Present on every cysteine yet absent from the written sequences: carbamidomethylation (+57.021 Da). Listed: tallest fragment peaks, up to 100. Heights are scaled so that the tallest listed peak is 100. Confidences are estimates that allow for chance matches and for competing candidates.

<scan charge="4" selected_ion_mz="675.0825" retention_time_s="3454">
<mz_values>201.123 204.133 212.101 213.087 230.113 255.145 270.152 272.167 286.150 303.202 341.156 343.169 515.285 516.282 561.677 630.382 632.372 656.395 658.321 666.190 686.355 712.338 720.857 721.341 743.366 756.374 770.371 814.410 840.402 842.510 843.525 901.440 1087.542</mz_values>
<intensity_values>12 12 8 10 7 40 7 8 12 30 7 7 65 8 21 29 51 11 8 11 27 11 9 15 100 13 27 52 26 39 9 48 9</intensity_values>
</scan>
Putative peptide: AASSQVHSDKDLSNVASVSAGGNPDVGK (prob. 90%)
Modified residues: none | Molecular formula: C110H181N35O44 | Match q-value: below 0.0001 | Precursor neutral mass: 2696.301 Da | Order taken from the database: A1-S3, S4-V15, S17-V18, G22-N23, P24-D25, G27-K28
Assignments:
201.12 → int. LS
204.13 → y(2)
212.10 → b(3)-H2O
213.09 → int. PD
230.11 → b(3)
303.20 → y(3)
515.29 → y(5)
686.36 → y(7)
712.34 → b(14)-NH3 2+
720.86 → y(16)-H2O 2+
721.34 → y(16)-NH3 2+
743.37 → y(8)
770.37 → b(15) 2+
814.41 → y(9)
840.40 → b(17)-H2O 2+
901.44 → y(10)
1087.54 → y(12)

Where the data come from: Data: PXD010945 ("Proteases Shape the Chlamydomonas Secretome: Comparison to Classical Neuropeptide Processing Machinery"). Sample organism: Chlamydomonas reinhardtii. Experimental condition: material: soluble secretome of mating gametes; extract: SDS-PAGE gel slice, tryptic digest. Cleavage enzyme: trypsin. Note that the instrument was Orbitrap Fusion.